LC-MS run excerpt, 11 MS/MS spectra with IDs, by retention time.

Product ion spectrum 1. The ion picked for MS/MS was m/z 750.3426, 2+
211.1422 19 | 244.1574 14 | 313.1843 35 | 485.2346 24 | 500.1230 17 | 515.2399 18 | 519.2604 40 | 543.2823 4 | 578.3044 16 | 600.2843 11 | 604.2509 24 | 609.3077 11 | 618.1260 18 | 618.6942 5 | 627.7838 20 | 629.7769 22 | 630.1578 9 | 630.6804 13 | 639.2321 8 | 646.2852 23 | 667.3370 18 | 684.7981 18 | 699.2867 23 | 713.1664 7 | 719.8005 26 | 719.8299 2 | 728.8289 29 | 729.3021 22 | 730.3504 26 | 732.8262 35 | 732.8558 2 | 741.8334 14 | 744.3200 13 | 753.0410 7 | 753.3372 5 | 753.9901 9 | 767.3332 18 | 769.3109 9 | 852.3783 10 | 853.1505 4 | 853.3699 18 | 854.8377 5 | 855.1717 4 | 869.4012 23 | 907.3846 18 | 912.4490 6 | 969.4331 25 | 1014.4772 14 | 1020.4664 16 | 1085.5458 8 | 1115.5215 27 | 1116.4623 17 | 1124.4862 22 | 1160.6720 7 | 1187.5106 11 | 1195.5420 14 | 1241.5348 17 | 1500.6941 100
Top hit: LQAAM[+15.9949]DTSFQM[+15.9949]PK (99%)
Modified residues: oxidation on M5 and oxidation on M11; Order not fixed by the main ion series: L1-Q2, T7-F9, Q10-K13
Assigned peaks:
519.2604	y4
969.4331	y8
1116.4623	y9
1187.5106	y10
629.7769	y11++
313.1843	b3
646.2852	b6
1241.5348	y11-NH3
684.7981	y12-H2O++
741.8334	prec-NH3++

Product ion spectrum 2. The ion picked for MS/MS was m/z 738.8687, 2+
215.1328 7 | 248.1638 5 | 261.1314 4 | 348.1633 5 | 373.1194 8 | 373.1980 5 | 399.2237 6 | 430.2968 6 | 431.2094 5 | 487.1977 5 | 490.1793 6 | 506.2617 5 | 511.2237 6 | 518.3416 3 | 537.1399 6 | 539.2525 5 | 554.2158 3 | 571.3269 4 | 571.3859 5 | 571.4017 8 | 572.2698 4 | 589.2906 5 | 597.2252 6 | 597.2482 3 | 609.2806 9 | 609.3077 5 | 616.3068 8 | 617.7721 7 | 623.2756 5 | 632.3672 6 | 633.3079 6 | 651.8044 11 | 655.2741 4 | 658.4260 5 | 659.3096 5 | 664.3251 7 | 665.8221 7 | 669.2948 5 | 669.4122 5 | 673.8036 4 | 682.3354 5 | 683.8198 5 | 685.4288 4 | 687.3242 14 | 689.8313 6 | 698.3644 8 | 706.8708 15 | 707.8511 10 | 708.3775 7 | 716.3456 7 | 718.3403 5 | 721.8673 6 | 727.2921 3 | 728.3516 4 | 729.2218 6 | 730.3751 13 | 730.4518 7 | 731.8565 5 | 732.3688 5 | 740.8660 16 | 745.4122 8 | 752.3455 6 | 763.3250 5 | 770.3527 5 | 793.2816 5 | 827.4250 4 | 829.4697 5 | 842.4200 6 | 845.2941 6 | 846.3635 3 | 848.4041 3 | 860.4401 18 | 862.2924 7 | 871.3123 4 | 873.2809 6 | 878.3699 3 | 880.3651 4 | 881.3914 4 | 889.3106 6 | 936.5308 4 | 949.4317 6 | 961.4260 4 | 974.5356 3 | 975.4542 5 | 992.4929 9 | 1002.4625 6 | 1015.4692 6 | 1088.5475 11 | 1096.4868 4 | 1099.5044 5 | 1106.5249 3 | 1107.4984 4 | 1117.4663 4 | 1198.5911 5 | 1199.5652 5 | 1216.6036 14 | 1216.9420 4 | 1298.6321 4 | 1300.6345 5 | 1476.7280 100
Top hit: LM[+15.9949]QDLDNNSIAVK (90%)
Modified residues: oxidation on M2; Order not fixed by the main ion series: D4-L5, N8-S9, I10-K13
Assigned peaks:
430.2968	y4
745.4122	y7
860.4401	y8
1088.5475	y10
1216.6036	y11
682.3354	y12++
846.3635	b7
842.4200	y8-H2O
1198.5911	y11-H2O
1199.5652	y11-NH3
673.8036	y12-NH3++
706.8708	prec-CH4SO++
1476.7280	prec

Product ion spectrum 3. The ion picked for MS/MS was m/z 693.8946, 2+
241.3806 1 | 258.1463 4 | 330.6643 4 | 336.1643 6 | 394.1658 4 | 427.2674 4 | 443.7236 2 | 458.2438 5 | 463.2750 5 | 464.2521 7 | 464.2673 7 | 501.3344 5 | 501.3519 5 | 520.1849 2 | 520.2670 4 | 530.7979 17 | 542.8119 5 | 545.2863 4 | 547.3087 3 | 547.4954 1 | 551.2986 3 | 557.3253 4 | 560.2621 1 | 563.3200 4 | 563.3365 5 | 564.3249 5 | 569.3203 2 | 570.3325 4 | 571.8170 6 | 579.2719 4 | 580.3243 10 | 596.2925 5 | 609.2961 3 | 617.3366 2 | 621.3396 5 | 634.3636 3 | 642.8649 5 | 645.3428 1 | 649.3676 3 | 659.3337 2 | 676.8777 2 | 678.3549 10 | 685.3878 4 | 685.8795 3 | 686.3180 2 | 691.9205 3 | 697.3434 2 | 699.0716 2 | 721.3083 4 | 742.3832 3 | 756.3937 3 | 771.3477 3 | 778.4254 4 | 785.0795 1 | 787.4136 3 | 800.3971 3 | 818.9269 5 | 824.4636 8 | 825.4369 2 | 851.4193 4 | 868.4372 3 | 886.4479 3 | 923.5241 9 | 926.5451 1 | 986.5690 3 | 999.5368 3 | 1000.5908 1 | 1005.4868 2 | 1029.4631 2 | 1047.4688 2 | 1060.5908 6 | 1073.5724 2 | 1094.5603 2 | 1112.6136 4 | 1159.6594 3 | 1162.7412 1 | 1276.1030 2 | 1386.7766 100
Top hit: NLVHVAHDLIQK (99%)
Modified residues: none; Order not fixed by the main ion series: N1-L2, H7-D8, Q11-K12
Assigned peaks:
501.3344	y4
824.4636	y7
923.5241	y8
1060.5908	y9
530.7979	y9++
1159.6594	y10
580.3243	y10++
464.2673	b4
563.3365	b5
634.3636	b6
886.4479	b8
443.7236	b8++
999.5368	b9
1112.6136	b10
258.1463	y2-NH3
571.8170	y10-NH3++
617.3366	b6-NH3
868.4372	b8-H2O
685.3878	prec-NH3++
1386.7766	prec

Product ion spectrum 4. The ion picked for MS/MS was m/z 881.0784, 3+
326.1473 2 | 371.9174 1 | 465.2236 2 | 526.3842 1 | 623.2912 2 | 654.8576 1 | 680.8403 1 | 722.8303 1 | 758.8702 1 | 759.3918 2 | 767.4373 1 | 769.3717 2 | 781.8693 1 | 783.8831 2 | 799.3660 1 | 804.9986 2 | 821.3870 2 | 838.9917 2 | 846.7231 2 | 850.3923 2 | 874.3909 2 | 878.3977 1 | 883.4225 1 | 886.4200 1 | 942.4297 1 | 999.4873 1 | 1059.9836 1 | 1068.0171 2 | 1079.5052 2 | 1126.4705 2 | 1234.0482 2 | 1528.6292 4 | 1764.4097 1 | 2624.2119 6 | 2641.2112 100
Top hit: NTQYHLQGHPNIISC[+57.0215]LC[+57.0215]VSEDR (90%)
Modified residues: carbamidomethylation on C15 and carbamidomethylation on C17; Order not fixed by the main ion series: N1-Y4, L6-G8, P10-C15, L16-D21
Assigned peaks:
878.3977	y7
781.8693	y13++
850.3923	y14++
999.4873	y17++
1068.0171	y18++
942.4297	b8
1079.5052	b9
1234.0482	b21++
326.1473	b3-H2O
1059.9836	b18-NH3++
2641.2112	prec

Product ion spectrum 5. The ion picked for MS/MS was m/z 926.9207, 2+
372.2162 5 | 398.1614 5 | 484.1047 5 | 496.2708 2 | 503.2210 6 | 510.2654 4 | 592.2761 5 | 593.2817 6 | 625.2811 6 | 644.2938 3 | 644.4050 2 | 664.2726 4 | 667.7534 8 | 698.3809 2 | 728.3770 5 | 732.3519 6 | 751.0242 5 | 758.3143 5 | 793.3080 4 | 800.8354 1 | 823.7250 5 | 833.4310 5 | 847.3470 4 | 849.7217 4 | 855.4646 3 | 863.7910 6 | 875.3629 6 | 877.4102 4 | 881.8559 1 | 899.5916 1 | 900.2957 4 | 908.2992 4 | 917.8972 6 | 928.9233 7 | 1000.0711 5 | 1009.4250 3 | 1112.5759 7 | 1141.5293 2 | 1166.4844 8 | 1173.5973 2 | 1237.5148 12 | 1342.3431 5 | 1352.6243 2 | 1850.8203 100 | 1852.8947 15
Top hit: EEMLLAC[+57.0215]EGDIGTC[+57.0215]VR (90%)
Modified residues: carbamidomethylation on C7 and carbamidomethylation on C14; Order not fixed by the main ion series: E1-M3, G9-I11, G12-R16
Assigned peaks:
592.2761	y5
877.4102	y8
1166.4844	y10
1237.5148	y11
732.3519	y13++
503.2210	b4
847.3470	b7
917.8972	prec-H2O++

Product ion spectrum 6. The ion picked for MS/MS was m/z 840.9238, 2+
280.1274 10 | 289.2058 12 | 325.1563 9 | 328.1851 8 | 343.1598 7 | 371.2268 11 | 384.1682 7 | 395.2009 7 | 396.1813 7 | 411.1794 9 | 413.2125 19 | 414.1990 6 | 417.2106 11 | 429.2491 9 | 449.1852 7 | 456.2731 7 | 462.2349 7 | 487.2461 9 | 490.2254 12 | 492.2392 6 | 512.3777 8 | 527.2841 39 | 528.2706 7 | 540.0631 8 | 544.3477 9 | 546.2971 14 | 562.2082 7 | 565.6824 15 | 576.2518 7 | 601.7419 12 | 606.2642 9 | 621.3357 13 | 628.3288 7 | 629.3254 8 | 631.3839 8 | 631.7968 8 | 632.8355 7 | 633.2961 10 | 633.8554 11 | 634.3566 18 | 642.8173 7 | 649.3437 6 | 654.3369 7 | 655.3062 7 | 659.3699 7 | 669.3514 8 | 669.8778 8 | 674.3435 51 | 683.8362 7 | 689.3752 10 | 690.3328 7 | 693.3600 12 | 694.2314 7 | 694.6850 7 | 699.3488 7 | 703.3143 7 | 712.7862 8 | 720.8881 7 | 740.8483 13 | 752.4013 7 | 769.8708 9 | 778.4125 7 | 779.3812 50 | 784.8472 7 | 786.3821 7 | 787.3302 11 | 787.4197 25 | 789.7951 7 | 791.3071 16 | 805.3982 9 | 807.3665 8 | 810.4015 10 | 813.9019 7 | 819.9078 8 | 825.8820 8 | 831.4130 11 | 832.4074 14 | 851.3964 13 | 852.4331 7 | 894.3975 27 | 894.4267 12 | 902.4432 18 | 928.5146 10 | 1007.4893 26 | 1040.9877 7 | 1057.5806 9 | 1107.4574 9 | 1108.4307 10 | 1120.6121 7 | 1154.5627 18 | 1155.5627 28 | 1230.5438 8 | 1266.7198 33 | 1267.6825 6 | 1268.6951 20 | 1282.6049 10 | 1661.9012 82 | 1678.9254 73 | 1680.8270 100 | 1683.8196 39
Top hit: ALDVQFLDSGNSTSVK (90%)
Modified residues: none; Order not fixed by the main ion series: L2-V4, S9-K16
Assigned peaks:
779.3812	y8
894.4267	y9
1007.4893	y10
1154.5627	y11
1282.6049	y12
805.3982	y15++
527.2841	b5
674.3435	b6
787.4197	b7
902.4432	b8
633.2961	y12-NH3++
1230.5438	b12-NH3
832.4074	prec-NH3++
1680.8270	prec

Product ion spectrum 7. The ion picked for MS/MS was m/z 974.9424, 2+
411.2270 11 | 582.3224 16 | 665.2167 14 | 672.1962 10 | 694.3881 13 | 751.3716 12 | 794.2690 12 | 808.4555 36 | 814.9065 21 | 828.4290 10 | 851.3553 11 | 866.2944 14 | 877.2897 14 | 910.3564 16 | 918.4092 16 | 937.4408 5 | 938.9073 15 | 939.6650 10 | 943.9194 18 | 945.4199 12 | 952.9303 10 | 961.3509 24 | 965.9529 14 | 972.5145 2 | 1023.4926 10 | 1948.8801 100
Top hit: NDSSC[+57.0215]TEALYNIGLTYK (90%)
Modified residues: carbamidomethylation on C5; Order not fixed by the main ion series: N1-T6, A8-Y10, N11-L14, T15-K17
Assigned peaks:
411.2270	y3
808.4555	y7
665.2167	b6
794.2690	b7
961.3509	b9-NH3
965.9529	prec-H2O++

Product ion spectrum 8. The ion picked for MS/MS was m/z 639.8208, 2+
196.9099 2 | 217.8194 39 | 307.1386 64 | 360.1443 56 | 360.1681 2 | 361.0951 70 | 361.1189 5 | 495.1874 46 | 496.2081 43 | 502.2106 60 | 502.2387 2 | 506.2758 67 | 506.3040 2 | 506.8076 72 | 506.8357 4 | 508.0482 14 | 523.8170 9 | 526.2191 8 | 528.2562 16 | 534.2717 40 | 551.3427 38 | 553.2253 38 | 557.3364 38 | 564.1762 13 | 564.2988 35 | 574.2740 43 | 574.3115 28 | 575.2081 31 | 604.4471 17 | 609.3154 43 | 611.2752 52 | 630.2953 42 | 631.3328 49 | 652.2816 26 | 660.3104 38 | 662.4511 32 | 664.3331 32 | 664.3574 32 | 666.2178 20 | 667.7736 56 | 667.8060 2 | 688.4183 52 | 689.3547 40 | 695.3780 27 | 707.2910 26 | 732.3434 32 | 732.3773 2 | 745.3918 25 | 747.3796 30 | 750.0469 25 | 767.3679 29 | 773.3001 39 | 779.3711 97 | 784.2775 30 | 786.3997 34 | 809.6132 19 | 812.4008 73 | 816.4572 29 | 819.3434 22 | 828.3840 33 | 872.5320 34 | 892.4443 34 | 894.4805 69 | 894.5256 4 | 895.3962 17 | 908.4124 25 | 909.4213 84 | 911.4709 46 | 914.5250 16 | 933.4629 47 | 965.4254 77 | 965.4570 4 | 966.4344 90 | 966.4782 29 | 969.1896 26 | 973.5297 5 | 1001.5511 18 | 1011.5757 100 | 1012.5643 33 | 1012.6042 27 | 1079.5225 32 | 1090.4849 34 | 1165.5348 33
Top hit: LSLGEDPFLC[+57.0215]K (90%)
Modified residues: carbamidomethylation on C10; Order not fixed by the main ion series: S2-L3, P7-L9, C10-K11
Assigned peaks:
307.1386	y2
664.3574	y5
779.3711	y6
908.4124	y7
965.4254	y8
1165.5348	y10
574.2740	y10-H2O++
966.4344	y8 isotope

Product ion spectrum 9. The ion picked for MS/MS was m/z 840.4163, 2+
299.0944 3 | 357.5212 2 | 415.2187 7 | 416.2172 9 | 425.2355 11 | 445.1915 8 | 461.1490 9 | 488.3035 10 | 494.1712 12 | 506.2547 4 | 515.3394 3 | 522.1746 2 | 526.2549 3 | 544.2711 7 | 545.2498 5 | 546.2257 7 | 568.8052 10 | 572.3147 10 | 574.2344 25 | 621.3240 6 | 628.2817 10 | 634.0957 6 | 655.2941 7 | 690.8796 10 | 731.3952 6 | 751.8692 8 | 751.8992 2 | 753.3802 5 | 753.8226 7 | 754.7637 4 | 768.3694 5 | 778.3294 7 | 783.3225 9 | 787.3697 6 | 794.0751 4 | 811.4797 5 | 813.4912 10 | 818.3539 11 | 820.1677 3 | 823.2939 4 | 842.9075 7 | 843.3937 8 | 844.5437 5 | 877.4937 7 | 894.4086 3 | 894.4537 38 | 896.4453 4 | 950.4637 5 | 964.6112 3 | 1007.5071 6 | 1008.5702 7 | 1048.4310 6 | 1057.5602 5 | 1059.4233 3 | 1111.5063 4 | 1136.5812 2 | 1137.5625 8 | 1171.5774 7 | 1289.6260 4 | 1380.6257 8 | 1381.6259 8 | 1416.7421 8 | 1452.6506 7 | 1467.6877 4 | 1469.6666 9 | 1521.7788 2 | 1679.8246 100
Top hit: IVSDEEIYQDLLDK (99%)
Modified residues: none; Order not fixed by the main ion series: I1-V2, E6-I7, Q9-D10, L11-K14
Assigned peaks:
488.3035	y4
731.3952	y6
894.4537	y7
1136.5812	y9
568.8052	y9++
1380.6257	y11
1467.6877	y12
415.2187	b4
544.2711	b5
526.2549	b5-H2O
655.2941	b6-H2O
768.3694	b7-H2O
1381.6259	y11 isotope

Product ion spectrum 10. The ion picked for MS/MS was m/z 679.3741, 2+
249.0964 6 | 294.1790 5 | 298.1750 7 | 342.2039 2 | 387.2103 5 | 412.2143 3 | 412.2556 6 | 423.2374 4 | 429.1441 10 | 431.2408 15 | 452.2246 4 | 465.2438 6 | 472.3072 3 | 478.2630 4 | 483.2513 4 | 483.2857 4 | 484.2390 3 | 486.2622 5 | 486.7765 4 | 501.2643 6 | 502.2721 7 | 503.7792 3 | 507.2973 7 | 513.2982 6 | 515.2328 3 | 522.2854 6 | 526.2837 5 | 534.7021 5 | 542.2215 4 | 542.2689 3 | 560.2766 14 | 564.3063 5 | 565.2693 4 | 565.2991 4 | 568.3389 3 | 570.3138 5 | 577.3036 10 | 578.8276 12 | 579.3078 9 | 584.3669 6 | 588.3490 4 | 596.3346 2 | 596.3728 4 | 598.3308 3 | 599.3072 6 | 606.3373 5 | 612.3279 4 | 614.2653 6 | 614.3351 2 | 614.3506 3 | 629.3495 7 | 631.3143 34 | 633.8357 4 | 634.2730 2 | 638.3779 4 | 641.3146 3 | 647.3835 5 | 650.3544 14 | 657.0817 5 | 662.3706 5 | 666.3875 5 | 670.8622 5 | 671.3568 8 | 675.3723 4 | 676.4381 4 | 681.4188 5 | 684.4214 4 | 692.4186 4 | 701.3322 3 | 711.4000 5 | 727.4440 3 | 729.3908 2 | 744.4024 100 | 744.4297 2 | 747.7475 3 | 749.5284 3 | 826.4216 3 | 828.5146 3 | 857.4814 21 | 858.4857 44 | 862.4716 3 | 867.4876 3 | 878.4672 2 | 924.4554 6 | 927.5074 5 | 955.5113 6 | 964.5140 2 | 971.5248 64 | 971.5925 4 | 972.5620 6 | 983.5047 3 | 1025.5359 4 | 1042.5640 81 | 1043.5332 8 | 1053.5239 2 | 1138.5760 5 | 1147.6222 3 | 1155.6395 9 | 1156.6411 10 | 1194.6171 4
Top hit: TTLANLIAEHFK (99%)
Modified residues: none; Order not fixed by the main ion series: F11-K12
Assigned peaks:
294.1790	y2
431.2408	y3
560.2766	y4
631.3143	y5
744.4024	y6
857.4814	y7
971.5248	y8
486.2622	y8++
1042.5640	y9
1155.6395	y10
501.2643	b5
614.3506	b6
727.4440	b7
927.5074	b9
542.2689	y4-H2O
1025.5359	y9-NH3
298.1750	b3-H2O
483.2513	b5-H2O
484.2390	b5-NH3
596.3346	b6-H2O
1194.6171	b11-NH3
670.8622	prec-NH3++
412.2556	int. LANL
1156.6411	y10 isotope

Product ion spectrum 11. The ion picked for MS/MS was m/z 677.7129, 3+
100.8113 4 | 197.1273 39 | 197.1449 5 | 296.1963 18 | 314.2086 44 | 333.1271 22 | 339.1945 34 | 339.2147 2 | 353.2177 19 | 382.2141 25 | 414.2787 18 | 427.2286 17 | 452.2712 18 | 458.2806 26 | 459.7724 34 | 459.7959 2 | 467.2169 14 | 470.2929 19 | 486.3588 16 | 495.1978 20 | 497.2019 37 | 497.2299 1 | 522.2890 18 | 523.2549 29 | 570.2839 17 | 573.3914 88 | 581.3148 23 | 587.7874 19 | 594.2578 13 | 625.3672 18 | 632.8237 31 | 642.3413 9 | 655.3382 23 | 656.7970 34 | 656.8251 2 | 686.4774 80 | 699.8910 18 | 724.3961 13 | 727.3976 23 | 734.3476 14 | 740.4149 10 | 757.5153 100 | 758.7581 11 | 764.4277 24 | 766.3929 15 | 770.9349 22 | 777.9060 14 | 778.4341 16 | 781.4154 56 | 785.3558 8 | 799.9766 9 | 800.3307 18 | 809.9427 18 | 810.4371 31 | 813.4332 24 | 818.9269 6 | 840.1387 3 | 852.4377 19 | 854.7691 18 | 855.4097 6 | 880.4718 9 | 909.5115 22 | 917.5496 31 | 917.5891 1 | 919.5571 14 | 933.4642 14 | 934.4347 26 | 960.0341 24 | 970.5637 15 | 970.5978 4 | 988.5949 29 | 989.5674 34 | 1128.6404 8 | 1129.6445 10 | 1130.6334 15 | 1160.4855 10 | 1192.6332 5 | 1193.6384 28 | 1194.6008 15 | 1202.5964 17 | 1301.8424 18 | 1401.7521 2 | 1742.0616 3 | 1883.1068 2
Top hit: ITVVGVGNVGM[+15.9949]AC[+57.0215]AISILLK (99%)
Modified residues: oxidation on M11 and carbamidomethylation on C13; Order not fixed by the main ion series: I1-V3, V6-N8, G10-M11, I17-K20
Assigned peaks:
486.3588	y4
573.3914	y5
686.4774	y6
757.5153	y7
917.5496	y8
988.5949	y9
1192.6332	y11
781.4154	y15++
809.9427	y16++
314.2086	b3
470.2929	b5
740.4149	b8
970.5637	y9-H2O
1128.6404	y11-CH4SO
197.1273	b2-H2O
296.1963	b3-H2O
810.4371	y16++ isotope
1129.6445	y11-CH4SO isotope

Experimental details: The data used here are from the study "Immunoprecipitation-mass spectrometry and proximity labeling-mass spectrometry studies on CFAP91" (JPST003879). Taxon: Mus musculus. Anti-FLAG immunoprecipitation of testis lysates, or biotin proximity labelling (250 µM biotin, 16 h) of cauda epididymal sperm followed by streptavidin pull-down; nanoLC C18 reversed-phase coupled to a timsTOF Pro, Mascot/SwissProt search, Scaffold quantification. The sample: method: nanoLC-MS/MS, timsTOF Pro. Cleaved with trypsin.